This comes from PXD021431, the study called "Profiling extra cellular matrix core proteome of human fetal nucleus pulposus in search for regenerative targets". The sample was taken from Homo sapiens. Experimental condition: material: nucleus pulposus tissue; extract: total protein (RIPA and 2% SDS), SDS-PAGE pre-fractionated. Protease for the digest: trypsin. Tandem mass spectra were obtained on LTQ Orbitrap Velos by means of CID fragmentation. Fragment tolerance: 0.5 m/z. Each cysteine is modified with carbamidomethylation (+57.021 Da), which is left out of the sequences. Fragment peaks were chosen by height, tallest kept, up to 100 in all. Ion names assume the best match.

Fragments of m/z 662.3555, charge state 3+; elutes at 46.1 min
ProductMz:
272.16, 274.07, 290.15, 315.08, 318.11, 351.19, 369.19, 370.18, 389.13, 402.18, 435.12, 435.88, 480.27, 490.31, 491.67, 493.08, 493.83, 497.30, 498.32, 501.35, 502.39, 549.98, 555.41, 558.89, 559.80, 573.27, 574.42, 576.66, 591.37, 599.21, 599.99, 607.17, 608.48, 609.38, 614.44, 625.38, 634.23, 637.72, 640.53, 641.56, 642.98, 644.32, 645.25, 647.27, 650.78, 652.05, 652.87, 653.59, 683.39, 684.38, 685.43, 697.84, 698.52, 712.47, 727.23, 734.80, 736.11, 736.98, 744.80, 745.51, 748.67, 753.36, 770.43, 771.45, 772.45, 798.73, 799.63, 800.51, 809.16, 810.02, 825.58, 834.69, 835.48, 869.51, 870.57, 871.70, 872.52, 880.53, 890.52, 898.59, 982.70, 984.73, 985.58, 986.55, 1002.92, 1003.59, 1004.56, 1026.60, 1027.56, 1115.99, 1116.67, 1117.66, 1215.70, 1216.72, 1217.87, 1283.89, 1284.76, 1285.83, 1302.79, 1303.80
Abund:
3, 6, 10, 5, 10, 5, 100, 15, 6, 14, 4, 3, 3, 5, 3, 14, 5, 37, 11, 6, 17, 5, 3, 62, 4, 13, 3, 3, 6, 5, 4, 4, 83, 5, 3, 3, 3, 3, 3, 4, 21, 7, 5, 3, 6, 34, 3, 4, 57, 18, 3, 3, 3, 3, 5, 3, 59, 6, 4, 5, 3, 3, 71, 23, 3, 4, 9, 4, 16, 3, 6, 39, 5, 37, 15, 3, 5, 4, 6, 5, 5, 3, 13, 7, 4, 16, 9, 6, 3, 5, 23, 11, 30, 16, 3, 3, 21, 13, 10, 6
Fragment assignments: none
Peptide: no peptide assigned